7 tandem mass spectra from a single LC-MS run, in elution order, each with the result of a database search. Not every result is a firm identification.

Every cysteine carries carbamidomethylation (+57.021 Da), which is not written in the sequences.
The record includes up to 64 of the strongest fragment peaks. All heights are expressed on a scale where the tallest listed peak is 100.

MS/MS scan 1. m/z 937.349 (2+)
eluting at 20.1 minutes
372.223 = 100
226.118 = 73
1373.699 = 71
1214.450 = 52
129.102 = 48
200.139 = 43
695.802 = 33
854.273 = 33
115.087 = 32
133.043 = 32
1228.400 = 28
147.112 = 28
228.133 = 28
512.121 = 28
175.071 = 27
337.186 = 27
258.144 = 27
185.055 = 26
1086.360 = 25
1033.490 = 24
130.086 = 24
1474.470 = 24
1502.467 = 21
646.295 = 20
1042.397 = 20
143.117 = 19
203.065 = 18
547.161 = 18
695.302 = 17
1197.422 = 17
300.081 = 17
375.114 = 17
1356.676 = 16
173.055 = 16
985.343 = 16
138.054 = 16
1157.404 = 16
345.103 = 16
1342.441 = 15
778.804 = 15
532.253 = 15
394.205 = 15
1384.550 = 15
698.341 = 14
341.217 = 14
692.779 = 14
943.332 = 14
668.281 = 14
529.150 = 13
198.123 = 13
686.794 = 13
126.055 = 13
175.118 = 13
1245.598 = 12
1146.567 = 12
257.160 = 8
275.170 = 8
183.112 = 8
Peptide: DSDGDGIGDVCDNCPQK plus a sodium ion in place of a proton (+21.982 Da), site not determined, 0.90
Protein's organism: Equus caballus
Observed mass: 1872.683 Da
Assignments: y1-H2O = 129.102 | y1-NH3 = 130.086 | imm C(cam) = 133.043 | y1 = 147.112 | int DG = 173.055 | a2 = 175.071 | b2-H2O = 185.055 | int PQ-CO = 198.123 | b2 = 203.065 | int PQ = 226.118 | int GIG = 228.133 | y2-H2O = 257.160 | y2-NH3 = 258.144 | y2 = 275.170 | b3-H2O = 300.081 | int DGDG = 345.103 | y3 = 372.223 | b4 = 375.114 | b6-H2O = 529.150 | y4 = 532.253 | b6 = 547.161 | y5 = 646.295 | y12++ = 692.779 | y14++ = 778.804 | y7 = 943.332 | y8 = 1042.397 | y10-NH3 = 1197.422 | y10 = 1214.450 | b12 = 1228.400 | b13 = 1342.441 | y12 = 1384.550 | a14 = 1474.470 | b14 = 1502.467

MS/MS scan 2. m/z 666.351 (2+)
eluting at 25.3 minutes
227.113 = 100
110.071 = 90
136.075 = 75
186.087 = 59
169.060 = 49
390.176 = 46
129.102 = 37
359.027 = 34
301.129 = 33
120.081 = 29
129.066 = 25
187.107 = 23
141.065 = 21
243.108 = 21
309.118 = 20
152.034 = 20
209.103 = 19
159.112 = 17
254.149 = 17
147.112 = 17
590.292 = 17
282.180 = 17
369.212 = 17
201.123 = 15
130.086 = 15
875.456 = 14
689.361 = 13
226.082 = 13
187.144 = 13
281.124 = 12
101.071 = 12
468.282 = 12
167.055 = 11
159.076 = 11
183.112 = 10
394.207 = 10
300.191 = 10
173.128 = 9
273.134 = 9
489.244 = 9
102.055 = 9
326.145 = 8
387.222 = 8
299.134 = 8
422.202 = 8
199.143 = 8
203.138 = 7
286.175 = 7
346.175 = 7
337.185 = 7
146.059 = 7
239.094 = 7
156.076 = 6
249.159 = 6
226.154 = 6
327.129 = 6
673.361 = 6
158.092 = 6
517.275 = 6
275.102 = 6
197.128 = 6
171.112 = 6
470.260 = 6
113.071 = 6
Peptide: GQGTLSVVTVYHA, 0.99
PTMs: none
Matched intensity: 65%
Observed mass: 1330.687 Da
Assignments: imm Q = 101.071 | imm H = 110.071 | imm Y = 136.075 | int GT-H2O = 141.065 | a2 = 158.092 | int GT = 159.076 | int SV-CO = 159.112 | b2-NH3 = 169.060 | int LS-CO = 173.128 | int LS-H2O = 183.112 | b2 = 186.087 | int SV = 187.107 | int VV = 199.143 | int LS = 201.123 | y2-H2O = 209.103 | b3-NH3 = 226.082 | y2 = 227.113 | b3 = 243.108 | int YH-CO = 273.134 | int LSV-H2O = 282.180 | int SVV = 286.175 | int LSV = 300.191 | int YH = 301.129 | b4-H2O = 326.145 | b4-NH3 = 327.129 | int SVVT = 387.222 | y3 = 390.176 | y4 = 489.244 | y5 = 590.292 | y6 = 689.361 | y8 = 875.456

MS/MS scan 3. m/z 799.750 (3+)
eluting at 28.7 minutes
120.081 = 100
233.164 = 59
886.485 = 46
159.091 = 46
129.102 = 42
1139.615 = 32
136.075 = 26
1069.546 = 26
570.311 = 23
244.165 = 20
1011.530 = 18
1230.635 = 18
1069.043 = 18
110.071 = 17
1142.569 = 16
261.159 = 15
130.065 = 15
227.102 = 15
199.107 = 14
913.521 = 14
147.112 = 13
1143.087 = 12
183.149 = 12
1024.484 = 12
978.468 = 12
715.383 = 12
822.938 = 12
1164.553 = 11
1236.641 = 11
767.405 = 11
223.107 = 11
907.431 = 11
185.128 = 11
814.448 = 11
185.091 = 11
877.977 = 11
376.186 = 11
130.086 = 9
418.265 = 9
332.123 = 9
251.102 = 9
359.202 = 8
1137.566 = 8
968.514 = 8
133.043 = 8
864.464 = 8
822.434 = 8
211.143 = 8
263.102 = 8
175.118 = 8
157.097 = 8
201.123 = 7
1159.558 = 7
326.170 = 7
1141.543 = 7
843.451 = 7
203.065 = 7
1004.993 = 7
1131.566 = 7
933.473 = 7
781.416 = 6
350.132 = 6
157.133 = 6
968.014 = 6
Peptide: LFDSYPITVTVPEVVSRNNPK, carrying a sodium ion in place of a proton (+21.982 Da) at an undetermined site, 0.90
Protein's organism: Equus caballus
Observed mass: 2396.228 Da
Assignments: imm F = 120.081 | y1-H2O = 129.102 | y1-NH3 = 130.086 | imm Y = 136.075 | y1 = 147.112 | int PI-CO = 183.149 | int TV = 201.123 | int DS = 203.065 | int PI = 211.143 | int SY-CO = 223.107 | a2 = 233.164 | y2 = 244.165 | int SY = 251.102 | b2 = 261.159 | int FD = 263.102 | int FDS-H2O = 332.123 | int FDS = 350.132 | b3 = 376.186 | y6 = 715.383 | y14++ = 781.416 | y7 = 814.448 | y16-NH3++ = 877.977 | y16++ = 886.485 | y8 = 913.521 | y17++ = 968.014 | y17++ M+1 = 968.514 | y18++ = 1011.530 | y19++ = 1069.043 | y19++ M+1 = 1069.546 | b10 = 1137.566 | y20++ = 1142.569 | b11 = 1236.641

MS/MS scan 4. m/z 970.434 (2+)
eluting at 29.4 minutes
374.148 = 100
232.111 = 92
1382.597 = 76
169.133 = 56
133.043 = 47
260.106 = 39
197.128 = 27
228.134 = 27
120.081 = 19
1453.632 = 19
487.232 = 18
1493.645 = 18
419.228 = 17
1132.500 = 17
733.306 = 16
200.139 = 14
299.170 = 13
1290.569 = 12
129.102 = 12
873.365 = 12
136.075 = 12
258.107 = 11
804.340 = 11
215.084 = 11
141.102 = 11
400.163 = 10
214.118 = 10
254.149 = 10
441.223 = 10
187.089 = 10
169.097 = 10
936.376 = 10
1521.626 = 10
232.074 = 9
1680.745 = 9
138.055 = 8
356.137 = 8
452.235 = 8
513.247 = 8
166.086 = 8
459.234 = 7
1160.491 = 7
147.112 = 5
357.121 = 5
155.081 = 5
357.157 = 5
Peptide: CVNLAPGFRCDACPVGF, 0.90
PTMs: only the fixed ones
Matched intensity: 81%
Protein's organism: Equus caballus
Observed mass: 1938.853 Da
Assignments: imm F = 120.081 | a1 = 133.043 | int AP-CO = 141.102 | int PG = 155.081 | y1 = 166.086 | int AP = 169.097 | int PV-CO = 169.133 | int PV = 197.128 | int NL-CO = 200.139 | int VN = 214.118 | int NL = 228.134 | int AC = 232.074 | a2 = 232.111 | int PVG = 254.149 | b2 = 260.106 | int NLA = 299.170 | b3-H2O = 356.137 | b3-NH3 = 357.121 | int CPV = 357.157 | b3 = 374.148 | y4 = 419.228 | a4 = 459.234 | b4 = 487.232 | int PGFRCD = 733.306 | b11 = 1290.569 | y12 = 1382.597 | y13 = 1453.632 | a13 = 1493.645 | b13 = 1521.626 | y15 = 1680.745

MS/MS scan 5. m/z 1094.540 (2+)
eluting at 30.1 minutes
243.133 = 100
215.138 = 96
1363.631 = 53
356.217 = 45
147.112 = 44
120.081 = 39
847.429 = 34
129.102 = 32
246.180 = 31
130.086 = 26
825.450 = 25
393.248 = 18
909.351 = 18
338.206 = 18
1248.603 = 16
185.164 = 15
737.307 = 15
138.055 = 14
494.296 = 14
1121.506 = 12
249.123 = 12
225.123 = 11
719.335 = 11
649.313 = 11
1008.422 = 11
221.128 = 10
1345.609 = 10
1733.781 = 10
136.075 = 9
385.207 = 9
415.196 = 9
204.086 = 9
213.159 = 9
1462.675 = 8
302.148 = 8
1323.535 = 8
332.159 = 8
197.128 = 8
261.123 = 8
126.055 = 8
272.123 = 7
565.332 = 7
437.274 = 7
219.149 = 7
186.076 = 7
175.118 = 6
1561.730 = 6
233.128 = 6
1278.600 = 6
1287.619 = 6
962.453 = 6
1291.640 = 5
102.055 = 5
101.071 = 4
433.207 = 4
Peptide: EILVGDVGQTVDDPYATFVK + a sodium ion in place of a proton (+21.982 Da) (site open), 0.90
Protein's organism: Equus caballus
Observed mass: 2187.065 Da
Assignments: imm Q = 101.071 | a1 = 102.055 | imm F = 120.081 | y1-H2O = 129.102 | y1-NH3 = 130.086 | imm Y = 136.075 | y1 = 147.112 | int LV-CO = 185.164 | int LV = 213.159 | a2 = 215.138 | int TF-CO = 221.128 | b2-H2O = 225.123 | int PY-CO = 233.128 | b2 = 243.133 | y2 = 246.180 | int TF = 249.123 | int PY = 261.123 | int VGD = 272.123 | int PYA = 332.159 | b3-H2O = 338.206 | b3 = 356.217 | int LVGD = 385.207 | y3 = 393.248 | int PYAT = 433.207 | b4-H2O = 437.274 | y4 = 494.296 | y5 = 565.332 | y7 = 825.450 | y8 = 962.453 | b13-H2O = 1345.609 | b13 = 1363.631 | y13 = 1462.675 | y16 = 1733.781

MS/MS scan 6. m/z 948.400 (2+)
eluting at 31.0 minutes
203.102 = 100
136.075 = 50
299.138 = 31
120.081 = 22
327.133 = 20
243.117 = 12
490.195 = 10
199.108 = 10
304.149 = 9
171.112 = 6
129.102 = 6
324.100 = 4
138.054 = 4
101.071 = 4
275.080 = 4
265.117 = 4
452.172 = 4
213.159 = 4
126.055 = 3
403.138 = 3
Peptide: YYYYYCNQNFLTPS, 0.65
Observed mass: 1894.785 Da
Assignments: imm Q = 101.071 | imm F = 120.081 | imm Y = 136.075 | int TP-CO = 171.112 | int TP = 199.108 | y2 = 203.102 | int CN = 275.080 | a2 = 299.138 | y3 = 304.149 | int YC = 324.100 | b2 = 327.133 | int CNQ = 403.138 | b3 = 490.195

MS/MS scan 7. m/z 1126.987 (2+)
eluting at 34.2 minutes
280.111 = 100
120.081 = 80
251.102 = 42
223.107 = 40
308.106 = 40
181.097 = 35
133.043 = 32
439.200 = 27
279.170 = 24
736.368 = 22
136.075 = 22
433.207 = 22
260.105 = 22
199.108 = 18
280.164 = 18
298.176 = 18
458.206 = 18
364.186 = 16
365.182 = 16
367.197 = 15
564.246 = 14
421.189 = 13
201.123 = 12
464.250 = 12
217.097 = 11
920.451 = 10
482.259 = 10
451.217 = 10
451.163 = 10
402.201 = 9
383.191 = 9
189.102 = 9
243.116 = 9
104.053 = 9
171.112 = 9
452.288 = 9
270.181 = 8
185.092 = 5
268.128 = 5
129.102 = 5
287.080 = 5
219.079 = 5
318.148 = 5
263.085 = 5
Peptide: SYLSMVGSCCTSPSPTVCFL, 0.90
PTMs: only the fixed ones
Matched intensity: 85%
Protein's organism: Equus caballus
Observed mass: 2251.959 Da
Assignments: imm M = 104.053 | imm F = 120.081 | imm C(cam) = 133.043 | imm Y = 136.075 | int PT-CO = 171.112 | int PT-H2O = 181.097 | int SP = 185.092 | int PT = 199.108 | int LS = 201.123 | int SM = 219.079 | a2 = 223.107 | b2 = 251.102 | int VC = 260.105 | y2 = 279.170 | int CF-CO = 280.111 | int PTV-H2O = 280.164 | int PTV = 298.176 | int CF = 308.106 | int SMV = 318.148 | b3 = 364.186 | int PSPT = 383.191 | y3-H2O = 421.189 | b4-H2O = 433.207 | y3 = 439.200 | b4 = 451.217 | int PTVC = 458.206 | int PSPTV = 482.259 | b5-H2O = 564.246 | y6 = 736.368 | y8 = 920.451

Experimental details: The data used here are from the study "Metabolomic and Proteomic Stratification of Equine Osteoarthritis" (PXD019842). Species of origin: Equus caballus. Experimental condition: material: synovial fluid; extract: ProteoMiner depleted. The digestion used trypsin. These spectra were measured on Q Exactive.